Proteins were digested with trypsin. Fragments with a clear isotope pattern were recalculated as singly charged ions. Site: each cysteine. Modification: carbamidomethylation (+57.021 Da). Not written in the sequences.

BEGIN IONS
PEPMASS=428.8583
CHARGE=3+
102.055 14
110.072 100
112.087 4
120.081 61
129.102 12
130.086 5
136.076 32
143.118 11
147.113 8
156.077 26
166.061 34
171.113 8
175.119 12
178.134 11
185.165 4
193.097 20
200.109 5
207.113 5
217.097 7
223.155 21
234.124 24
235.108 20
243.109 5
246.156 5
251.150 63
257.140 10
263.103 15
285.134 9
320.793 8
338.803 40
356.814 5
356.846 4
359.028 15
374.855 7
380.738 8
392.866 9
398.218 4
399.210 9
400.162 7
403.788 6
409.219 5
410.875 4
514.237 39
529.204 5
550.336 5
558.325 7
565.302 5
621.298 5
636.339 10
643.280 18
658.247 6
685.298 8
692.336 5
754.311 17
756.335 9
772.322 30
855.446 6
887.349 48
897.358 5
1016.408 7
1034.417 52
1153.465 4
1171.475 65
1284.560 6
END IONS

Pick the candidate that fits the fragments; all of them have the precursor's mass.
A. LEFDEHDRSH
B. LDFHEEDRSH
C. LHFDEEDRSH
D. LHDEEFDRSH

Candidate C: LHFDEEDRSH. In terms of matched b and y ions, the counts are 6 for A, 8 for B, 12 for C and 8 for D.

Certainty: confident
Peaks accounted for: H immonium = 110.072, y9 = 1171.475, b2 = 251.150, F immonium = 120.081, y8 = 1034.417, y7 = 887.349, y4 = 514.237, y6 = 772.322, y1 = 156.077, a2 = 223.155, internal FD-CO = 235.108, y5 = 643.280, y6-H2O = 754.311, internal FD = 263.103, E immonium = 102.055, internal HF-CO = 257.140, y3 = 399.210, internal HF = 285.134, internal HFD = 400.162, y8-H2O = 1016.408, prec = 1284.560, internal HFDE = 529.204, y2 = 243.109, y3++ = 200.109, b3 = 398.218, y9-H2O = 1153.465, R-NH3 immonium = 112.087